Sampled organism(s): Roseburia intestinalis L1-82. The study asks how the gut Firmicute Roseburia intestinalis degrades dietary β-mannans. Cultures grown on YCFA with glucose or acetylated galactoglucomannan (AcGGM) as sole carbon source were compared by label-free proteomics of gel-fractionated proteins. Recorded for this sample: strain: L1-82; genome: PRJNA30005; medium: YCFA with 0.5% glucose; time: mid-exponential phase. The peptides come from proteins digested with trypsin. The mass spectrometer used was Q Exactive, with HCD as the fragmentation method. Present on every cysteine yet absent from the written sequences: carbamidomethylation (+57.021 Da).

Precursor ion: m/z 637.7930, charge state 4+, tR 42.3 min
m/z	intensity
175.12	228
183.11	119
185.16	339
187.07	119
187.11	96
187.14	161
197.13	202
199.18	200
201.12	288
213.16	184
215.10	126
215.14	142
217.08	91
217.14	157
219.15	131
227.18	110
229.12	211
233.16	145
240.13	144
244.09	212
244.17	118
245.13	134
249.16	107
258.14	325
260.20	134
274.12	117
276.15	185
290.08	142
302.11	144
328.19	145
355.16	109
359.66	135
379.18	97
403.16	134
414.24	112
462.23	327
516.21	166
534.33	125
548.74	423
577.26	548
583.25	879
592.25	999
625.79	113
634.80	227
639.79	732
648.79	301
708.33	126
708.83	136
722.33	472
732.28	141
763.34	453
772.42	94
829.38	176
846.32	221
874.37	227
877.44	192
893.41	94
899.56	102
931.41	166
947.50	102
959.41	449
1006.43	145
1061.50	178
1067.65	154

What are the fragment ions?
y2 276.15; y3 462.23; y4 577.26; y5 763.34; y7 1006.43; b4 516.21; b6 732.28; b7 846.32; b8 959.41; b9²⁺ 548.74; b10²⁺ 592.25; b11²⁺ 648.79; b12²⁺ 722.33; b14²⁺ 829.38; b15²⁺ 893.41; y2-H2O 258.14; y6-NH3 874.37; b10-H2O²⁺ 583.25; b11-H2O²⁺ 639.79; a8 931.41; internal SI-H2O 183.11; internal VD-CO 187.11; internal SI 201.12; internal VD 215.10; internal DT 217.08; internal DQ 244.09; internal WD-CO 274.12; internal WD 302.11

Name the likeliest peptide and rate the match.
  RDEDTDNIHSIFVDQWDWEK - firm

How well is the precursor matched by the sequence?
Computed m/z 637.7898, giving +5.0 ppm error.

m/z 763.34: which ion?
m/z 763.34 is y5: the last 5 residues (WDWEK), charge 1+.

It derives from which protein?
Aspartate--ammonia ligase (asnA, A0AAQ2Z8E3), residues 112 to 131 (other genes whose proteins hold it: 1).

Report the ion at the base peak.
The m/z 592.25 peak is b10²⁺, meaning the first 10 residues (RDEDTDNIHS), charge 2+.